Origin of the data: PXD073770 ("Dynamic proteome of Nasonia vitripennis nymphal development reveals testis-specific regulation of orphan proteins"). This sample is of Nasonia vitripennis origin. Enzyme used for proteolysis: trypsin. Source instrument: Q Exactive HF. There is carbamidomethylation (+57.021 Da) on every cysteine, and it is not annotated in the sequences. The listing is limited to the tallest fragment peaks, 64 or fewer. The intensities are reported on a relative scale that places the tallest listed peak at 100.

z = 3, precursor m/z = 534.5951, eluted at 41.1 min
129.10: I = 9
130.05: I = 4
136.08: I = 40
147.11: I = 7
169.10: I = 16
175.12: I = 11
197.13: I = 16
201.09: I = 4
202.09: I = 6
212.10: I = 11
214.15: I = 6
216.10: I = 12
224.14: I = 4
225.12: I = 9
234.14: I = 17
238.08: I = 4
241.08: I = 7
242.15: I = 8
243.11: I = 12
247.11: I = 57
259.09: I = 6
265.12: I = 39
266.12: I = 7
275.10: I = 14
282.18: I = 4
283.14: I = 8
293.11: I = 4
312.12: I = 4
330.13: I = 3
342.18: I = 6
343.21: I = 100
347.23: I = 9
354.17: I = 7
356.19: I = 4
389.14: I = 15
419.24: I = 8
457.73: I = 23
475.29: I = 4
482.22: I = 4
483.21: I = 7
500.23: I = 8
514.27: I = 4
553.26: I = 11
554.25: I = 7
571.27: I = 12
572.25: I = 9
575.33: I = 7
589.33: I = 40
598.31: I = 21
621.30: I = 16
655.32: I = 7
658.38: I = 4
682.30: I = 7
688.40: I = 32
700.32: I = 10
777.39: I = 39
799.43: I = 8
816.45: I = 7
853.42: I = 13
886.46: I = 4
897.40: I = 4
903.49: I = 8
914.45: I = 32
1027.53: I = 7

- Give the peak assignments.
  175.12 (y1+), 343.21 (y3+), 621.30 (y5+), 777.39 (y7+), 914.45 (y8+), 457.73 (y8++), 1027.53 (y9+), 514.27 (y9++), 598.31 (y11++), 293.11 (b2+), 275.10 (b2-H2O+), 389.14 (b3-H2O+), 265.12 (a2+), 169.10 (int PA), 212.10 (int NP), 282.18 (int PAI), 283.14 (int NPA), 419.24 (int PAIH), 575.33 (int PAIHGV), 136.08 (imm(Y))

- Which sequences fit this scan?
  EYNPAIHGVYDPAR - 99%
Looks chimeric with: QLEEAESQVNQLSK, 3+, precursor 534.94. Ions: 147.11 (y1+), 234.14 (y2+), 242.15 (b2+), 347.23 (y3+), 475.29 (y4+), 500.23 (b4+), 571.27 (b5+), 589.33 (y5+), 688.40 (y6+), 700.32 (b6+), 816.45 (y7+), 903.49 (y8+)